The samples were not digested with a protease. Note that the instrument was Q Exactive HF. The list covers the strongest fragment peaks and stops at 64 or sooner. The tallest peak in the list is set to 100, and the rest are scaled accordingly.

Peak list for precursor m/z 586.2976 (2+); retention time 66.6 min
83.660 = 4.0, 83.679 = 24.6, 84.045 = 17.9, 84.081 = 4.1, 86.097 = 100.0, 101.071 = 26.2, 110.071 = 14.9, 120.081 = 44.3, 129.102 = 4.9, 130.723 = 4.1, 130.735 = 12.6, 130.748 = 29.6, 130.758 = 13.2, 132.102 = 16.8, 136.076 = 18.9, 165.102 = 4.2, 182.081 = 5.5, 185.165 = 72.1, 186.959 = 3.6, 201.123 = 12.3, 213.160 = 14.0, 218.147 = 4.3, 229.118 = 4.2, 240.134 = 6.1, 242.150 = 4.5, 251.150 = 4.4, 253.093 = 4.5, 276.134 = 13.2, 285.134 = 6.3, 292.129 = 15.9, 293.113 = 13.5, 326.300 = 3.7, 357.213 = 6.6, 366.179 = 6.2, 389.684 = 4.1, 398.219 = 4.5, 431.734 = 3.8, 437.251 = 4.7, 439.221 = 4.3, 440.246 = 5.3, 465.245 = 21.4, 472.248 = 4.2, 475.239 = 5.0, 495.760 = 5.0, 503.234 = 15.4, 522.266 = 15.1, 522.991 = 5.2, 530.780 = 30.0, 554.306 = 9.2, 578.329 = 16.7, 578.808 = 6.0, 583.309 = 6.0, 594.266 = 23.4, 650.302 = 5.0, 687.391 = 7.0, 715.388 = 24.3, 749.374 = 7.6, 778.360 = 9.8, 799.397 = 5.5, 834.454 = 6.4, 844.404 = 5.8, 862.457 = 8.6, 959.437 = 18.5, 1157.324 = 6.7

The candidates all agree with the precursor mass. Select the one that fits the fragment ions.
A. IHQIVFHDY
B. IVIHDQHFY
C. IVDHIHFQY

Pick C, IVDHIHFQY. The number of matched b and y ions is 3 for A, 6 for B and 11 for C.

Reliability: 99%
Annotation:
  84.045 imm(Q-17)
  86.097 imm(L/I)
  101.071 imm(Q)
  110.071 imm(H)
  120.081 imm(F)
  136.076 imm(Y)
  182.081 y1
  185.165 a2
  213.160 b2
  251.150 HI internal
  253.093 DH internal
  276.134 FQ internal
  285.134 HF internal
  292.129 y2-18
  293.113 y2-17
  366.179 DHI internal
  398.219 IHF internal
  431.734 b7^2+
  437.251 a4
  465.245 b4
  495.760 b8^2+
  503.234 DHIH internal
  578.329 b5
  594.266 y4
  687.391 a6
  715.388 b6
  844.404 y6
  862.457 b7
  959.437 y7